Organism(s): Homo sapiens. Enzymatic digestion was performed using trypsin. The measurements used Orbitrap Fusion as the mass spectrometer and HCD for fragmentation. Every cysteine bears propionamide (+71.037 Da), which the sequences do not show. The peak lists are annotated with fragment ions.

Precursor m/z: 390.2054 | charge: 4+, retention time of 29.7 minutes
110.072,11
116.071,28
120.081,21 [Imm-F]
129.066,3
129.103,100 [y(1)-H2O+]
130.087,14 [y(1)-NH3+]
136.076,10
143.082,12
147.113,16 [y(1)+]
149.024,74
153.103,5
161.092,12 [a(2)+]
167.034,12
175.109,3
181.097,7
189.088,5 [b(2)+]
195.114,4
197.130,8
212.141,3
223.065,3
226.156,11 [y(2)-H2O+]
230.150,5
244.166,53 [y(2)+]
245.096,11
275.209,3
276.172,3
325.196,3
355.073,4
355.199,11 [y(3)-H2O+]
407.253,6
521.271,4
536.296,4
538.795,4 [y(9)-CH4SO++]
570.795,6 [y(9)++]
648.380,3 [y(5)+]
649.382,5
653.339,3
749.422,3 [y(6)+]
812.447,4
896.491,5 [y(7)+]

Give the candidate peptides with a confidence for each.
#1 STTKPM(+15.99)FTFKEPK 99%

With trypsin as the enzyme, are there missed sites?
The chain stayed uncut after K10, which makes 1.

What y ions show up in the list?
y1, y2, y5, y6, y7 and y9.

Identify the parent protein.
Synaptopodin-2 (SYNPO2, Q9UMS6), residues 691 to 703.